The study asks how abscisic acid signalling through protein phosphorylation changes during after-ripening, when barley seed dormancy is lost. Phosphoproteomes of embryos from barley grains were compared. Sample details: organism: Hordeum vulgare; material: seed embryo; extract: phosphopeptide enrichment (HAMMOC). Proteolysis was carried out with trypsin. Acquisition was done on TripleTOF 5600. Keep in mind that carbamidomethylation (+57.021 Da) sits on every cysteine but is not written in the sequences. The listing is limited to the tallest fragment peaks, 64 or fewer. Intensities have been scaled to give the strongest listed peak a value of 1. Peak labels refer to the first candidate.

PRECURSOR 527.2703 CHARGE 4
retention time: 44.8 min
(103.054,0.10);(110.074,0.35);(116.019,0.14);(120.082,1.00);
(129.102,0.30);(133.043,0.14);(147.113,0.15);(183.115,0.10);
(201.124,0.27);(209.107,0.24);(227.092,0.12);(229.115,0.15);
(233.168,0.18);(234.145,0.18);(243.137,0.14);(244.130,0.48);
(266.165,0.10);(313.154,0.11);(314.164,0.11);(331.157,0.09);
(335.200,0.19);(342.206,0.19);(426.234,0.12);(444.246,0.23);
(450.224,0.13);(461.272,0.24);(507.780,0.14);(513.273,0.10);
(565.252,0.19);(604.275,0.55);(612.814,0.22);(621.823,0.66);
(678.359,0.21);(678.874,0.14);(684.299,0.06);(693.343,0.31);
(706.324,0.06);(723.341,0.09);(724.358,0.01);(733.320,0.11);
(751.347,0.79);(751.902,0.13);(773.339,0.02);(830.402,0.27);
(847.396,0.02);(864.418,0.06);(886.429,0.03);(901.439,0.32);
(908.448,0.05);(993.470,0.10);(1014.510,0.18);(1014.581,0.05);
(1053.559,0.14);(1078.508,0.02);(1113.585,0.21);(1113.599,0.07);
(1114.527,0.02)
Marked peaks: y1 +K (147.11), y2 +S (234.15), y4 +DT (450.22), y5 +D (565.25), y6 +K (693.34), y7 +H (830.40), y8 +A (901.44), y9 +I (1014.51), y10 +V (1113.59), y11^2 +E (621.82), y12^2 +I (678.36), y13^2 +F (751.90), b2 +KD (244.13), b3 +S (331.16), b4 +L (444.25), b5 +C (604.28), b6 +F (751.35), b7 +I (864.42), b8 +E (993.47), b15^2 (886.43), y1-H2O (129.10), y11-H2O^2 (612.81), b3-H2O (313.15), b4-H2O (426.23), b6-H2O (733.32), b7-NH3 (847.40), int SL-H2O (183.12), int SL (201.12), imm. F (120.08), imm. C(cam) (133.04)
Possible sequences:
1. KDSLCFIEVIAHKDDTSK: 99%
Chemical formula: C91H148N24O31S
Precursor mass error: +2.7 ppm
Explained intensity: 70%
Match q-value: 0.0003